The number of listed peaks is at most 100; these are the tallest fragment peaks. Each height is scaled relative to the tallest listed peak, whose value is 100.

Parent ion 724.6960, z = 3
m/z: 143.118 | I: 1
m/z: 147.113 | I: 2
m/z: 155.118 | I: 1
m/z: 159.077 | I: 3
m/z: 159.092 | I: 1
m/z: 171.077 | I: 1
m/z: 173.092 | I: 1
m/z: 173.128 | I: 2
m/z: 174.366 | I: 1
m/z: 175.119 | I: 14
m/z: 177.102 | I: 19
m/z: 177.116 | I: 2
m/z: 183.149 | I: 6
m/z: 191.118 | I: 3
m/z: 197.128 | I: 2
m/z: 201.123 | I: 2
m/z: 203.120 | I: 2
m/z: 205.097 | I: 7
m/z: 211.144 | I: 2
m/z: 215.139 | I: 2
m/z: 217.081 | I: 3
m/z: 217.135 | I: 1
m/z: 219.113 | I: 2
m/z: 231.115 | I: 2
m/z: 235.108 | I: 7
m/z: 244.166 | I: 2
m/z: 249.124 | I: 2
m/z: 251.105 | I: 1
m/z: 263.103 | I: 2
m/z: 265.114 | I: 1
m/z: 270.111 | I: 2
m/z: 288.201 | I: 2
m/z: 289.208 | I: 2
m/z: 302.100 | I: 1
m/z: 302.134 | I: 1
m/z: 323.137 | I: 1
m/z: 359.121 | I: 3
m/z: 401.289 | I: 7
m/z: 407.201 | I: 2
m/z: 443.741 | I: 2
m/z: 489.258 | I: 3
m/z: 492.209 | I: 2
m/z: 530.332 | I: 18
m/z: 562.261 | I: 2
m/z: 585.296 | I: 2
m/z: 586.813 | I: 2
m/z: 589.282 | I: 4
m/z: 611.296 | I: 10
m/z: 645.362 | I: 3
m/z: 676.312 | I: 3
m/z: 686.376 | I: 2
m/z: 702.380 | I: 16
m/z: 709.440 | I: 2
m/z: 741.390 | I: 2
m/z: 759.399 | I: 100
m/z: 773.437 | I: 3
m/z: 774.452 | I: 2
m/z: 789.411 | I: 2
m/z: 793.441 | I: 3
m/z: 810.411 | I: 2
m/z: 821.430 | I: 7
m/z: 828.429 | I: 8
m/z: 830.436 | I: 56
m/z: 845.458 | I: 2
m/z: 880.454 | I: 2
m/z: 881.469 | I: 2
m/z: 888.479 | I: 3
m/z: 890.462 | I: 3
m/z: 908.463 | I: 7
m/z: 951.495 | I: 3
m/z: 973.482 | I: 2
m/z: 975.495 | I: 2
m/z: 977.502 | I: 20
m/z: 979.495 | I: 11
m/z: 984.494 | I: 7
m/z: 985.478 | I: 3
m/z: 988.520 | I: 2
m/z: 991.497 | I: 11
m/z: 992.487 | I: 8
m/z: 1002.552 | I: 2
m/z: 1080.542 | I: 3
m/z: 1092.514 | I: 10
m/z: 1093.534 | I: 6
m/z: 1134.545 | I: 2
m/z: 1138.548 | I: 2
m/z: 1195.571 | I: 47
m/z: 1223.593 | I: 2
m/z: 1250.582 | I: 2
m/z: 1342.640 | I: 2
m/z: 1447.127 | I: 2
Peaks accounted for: y7 at 759.399, y8 at 830.436, b11 at 1195.571, y9 at 977.502, a2 at 177.102, y4 at 530.332, y6 at 702.380, y1 at 175.119, b9 at 979.495, y10 at 1092.514, b5 at 611.296, y18++ at 984.494, b7 at 821.430, b2 at 205.097, y3 at 401.289, int DF-CO at 235.108, b8 at 908.463, int PI-CO at 183.149, b11-H2O++ at 589.282, b10 at 1080.542, y5 at 645.362, int GGDE at 359.121, int SA at 159.077, y9++ at 489.258, b8-H2O at 890.462, int FA-CO at 191.118, int TD at 217.081, b12 at 1342.640, int PI at 211.144, y18-H2O++ at 975.495, int DF at 263.103, y7-H2O at 741.390, int IS-CO at 173.128, y2 at 288.201, int IS at 201.123, int FA at 219.113, y8-NH3++ at 407.201, int GDE at 302.100, int YS at 251.105, int AT at 173.092
Possible peptides:
1. GFYSRPISATDFAGGDEIIR [almost certain, 99%]
Theoretical neutral mass: 2171.0647 Da; Matched intensity: 78%; Bonds covered: 15 of 19; Protein: PorV/PorQ family protein (Bd3145, Q6MIL0)

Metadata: Sample conditions: organism: Bdellovibrio bacteriovorus; material: cells; extract: whole cell extract; method: Q Exactive, HCD, 120 min gradient. Proteins were digested with trypsin. Fragmented by HCD.